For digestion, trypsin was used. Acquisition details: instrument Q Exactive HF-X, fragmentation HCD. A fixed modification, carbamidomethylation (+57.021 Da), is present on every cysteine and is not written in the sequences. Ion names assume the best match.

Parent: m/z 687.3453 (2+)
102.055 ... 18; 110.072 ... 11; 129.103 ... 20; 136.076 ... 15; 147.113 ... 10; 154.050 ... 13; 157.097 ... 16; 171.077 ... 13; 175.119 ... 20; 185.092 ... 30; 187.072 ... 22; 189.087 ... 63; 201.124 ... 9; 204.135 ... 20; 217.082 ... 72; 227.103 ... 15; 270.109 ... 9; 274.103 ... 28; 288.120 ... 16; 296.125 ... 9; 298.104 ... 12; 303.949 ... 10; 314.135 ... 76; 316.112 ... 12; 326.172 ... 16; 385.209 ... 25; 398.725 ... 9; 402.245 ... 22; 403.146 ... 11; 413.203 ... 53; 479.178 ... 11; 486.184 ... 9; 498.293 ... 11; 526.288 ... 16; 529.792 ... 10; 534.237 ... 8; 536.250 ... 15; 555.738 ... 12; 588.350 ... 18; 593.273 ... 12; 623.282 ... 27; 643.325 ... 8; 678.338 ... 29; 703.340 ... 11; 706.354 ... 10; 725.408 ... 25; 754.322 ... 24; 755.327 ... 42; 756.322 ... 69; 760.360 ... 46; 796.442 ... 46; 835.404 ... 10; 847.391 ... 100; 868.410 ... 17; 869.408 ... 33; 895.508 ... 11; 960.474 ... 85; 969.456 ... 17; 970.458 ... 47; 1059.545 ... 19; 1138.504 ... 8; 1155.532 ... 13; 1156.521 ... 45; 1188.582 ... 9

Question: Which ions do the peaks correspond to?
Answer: 175.119 -> y1, 588.350 -> y5, 725.408 -> y6, 796.442 -> y7, 398.725 -> y7++, 895.508 -> y8, 529.792 -> y9++, 316.112 -> b3, 479.178 -> b4, 298.104 -> b3-H2O, 102.055 -> a1, 288.120 -> a3, 678.338 -> parent-H2O++, 110.072 -> immonium H, 136.076 -> immonium Y

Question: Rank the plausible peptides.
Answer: EADYVAHATQLR (95%)
Likely interfering peptide: SPEVLSGGEDGAVR [z=2] - 185.092 -> b2, 314.135 -> b3, 402.245 -> y4, 413.203 -> b4, 526.288 -> b5, 703.340 -> y7, 760.360 -> y8, 847.391 -> y9, 960.474 -> y10, 1059.545 -> y11, 1188.582 -> y12